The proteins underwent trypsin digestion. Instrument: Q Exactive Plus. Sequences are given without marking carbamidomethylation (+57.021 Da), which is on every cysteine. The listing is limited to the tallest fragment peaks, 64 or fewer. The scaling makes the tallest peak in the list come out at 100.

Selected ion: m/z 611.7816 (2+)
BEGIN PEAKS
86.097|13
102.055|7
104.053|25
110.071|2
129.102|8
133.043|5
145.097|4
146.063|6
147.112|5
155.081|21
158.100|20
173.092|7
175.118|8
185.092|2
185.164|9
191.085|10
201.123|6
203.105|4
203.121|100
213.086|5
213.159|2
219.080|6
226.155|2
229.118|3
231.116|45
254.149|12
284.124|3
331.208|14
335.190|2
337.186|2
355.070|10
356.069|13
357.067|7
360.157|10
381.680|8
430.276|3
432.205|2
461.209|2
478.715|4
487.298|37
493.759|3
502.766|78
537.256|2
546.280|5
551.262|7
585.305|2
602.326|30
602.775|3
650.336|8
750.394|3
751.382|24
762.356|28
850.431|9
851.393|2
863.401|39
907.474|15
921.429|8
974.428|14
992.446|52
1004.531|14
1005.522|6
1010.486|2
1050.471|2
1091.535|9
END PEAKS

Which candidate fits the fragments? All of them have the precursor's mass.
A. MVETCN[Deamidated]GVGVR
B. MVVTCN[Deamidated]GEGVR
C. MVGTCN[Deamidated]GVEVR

Choose A, MVETCN[Deamidated]GVGVR. How many b and y ions does each candidate match? 13 for A, 5 for B and 4 for C.

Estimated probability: 99%
Annotated peaks: 175.118 y1, 331.208 y3, 430.276 y4, 487.298 y5, 602.326 y6, 762.356 y7, 381.680 y7 2+, 863.401 y8, 432.205 y8 2+, 992.446 y9, 231.116 b2, 360.157 b3, 461.209 b4, 585.305 y6-NH3, 974.428 y9-H2O, 537.256 y10-H2O 2+, 203.121 a2, 602.775 prec-H2O 2+, 201.123 int. VE-CO, 229.118 int. VE, 102.055 imm(E), 104.053 imm(M), 133.043 imm(C(cam))